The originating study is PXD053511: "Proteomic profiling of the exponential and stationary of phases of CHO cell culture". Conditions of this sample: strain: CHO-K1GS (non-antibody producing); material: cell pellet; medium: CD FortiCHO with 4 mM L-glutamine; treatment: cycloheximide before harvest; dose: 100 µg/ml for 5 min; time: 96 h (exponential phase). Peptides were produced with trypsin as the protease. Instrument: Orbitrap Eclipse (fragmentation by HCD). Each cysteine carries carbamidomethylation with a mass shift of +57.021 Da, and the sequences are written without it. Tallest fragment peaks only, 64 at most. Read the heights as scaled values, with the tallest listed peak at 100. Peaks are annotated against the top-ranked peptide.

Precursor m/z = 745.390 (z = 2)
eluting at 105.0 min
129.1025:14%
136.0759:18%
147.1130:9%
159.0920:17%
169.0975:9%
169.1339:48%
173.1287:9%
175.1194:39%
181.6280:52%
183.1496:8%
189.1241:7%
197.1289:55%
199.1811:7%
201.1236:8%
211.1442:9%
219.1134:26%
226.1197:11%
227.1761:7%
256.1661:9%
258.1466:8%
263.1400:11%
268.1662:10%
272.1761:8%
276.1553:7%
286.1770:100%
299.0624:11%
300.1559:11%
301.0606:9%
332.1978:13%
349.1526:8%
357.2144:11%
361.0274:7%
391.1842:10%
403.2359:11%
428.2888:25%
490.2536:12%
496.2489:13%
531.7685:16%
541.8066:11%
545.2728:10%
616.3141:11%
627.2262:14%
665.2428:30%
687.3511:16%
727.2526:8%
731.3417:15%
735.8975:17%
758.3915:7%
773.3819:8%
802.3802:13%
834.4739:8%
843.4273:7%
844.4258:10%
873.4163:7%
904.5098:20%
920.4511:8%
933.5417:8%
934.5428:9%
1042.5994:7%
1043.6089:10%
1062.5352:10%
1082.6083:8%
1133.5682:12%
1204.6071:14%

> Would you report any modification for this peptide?
Negative.

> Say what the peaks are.
ion	m/z
y(2)	189.1241
y(3)	286.1770
y(4)	357.2144
b(2)	219.1134
b(3)	332.1978
b(4)	403.2359
b(8)	773.3819
b(9)	920.4511
b(11)	1062.5352
b(12)	1133.5682
b(13)	1204.6071
y(3)-H2O	268.1662
internal LAD	300.1559
internal PSAFAA	545.2728

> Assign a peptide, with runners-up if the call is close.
{"AFLADPSAFAAAAPVA": 0.99}

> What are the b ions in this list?
b2, b3, b4, b8, b9, b11, b12 and b13.

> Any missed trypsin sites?
Zero.

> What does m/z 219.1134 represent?
What appears at m/z 219.1134 is b(2), namely the first 2 residues (AF), charge 1+.